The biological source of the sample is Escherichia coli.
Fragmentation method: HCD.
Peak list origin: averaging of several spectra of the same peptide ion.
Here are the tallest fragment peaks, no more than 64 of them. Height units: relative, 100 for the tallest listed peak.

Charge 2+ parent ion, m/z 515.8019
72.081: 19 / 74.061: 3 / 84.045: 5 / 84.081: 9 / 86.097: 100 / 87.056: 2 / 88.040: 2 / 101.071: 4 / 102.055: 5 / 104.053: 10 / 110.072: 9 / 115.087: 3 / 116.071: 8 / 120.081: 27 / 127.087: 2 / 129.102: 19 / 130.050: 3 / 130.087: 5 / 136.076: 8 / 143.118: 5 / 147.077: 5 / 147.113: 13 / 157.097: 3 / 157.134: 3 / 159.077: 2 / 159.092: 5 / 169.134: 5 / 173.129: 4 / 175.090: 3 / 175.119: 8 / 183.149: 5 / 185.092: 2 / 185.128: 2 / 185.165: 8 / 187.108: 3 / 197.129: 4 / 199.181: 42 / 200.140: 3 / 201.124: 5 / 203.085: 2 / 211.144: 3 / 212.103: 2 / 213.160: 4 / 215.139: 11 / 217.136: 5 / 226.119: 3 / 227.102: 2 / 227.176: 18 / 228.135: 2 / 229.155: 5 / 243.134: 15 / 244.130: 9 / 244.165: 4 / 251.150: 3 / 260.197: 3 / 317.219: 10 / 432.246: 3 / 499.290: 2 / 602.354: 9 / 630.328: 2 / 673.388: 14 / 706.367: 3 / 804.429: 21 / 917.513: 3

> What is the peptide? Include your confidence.
1. LLMAGLDGIK [confident, 99%]

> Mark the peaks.
84.081: immonium K-NH3, 86.097: immonium L/I, 88.040: immonium D, 104.053: immonium M, 129.102: y(1)-H2O, 130.087: y(1)-NH3, 147.113: y(1), 175.090: internal MA-CO, 199.181: a(2), 203.085: internal MA, 227.176: b(2), 260.197: y(2), 317.219: y(3), 432.246: y(4), 602.354: y(6), 673.388: y(7), 804.429: y(8), 917.513: y(9)